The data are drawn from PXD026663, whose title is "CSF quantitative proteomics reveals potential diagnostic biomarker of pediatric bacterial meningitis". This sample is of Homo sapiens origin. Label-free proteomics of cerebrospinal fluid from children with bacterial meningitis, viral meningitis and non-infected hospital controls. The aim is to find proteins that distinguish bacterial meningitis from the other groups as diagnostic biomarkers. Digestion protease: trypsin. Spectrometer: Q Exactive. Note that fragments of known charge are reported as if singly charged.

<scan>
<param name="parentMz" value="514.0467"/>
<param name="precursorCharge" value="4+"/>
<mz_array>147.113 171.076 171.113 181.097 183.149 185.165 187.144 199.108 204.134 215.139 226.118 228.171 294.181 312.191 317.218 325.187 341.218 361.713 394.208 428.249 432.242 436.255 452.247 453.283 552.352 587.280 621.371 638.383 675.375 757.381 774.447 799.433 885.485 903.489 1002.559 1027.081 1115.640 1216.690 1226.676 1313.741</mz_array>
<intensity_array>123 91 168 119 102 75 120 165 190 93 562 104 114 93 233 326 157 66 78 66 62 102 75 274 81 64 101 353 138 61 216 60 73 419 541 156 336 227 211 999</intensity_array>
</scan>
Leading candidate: KVPQVSTPTLVEVSRN(deam)LGK - 98%
Chemical formula: C90H157N25O29 | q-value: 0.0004 | Species: Homo sapiens | Order not shown by the fragments: K1-V2, P3-Q4, S6-T7, S14-R15
Annotation: 147.113 y(1) | 204.134 y(2) | 317.218 y(3) | 432.242 y(4) | 675.375 y(6) | 774.447 y(7) | 903.489 y(8) | 452.247 y(8)^2+ | 1002.559 y(9) | 1115.640 y(10) | 1216.690 y(11) | 1313.741 y(12) | 228.171 b(2) | 453.283 b(4) | 552.352 b(5) | 885.485 y(8)-H2O | 436.255 b(4)-NH3 | 621.371 b(6)-H2O | 361.713 b(7)-H2O^2+ | 1027.081 parent^2+ | 171.113 LG internal | 181.097 TP-H2O internal | 187.144 TL-CO internal | 199.108 TP internal | 215.139 TL internal | 226.118 PQ internal | 294.181 PTL-H2O internal | 312.191 PTL internal | 325.187 VPQ internal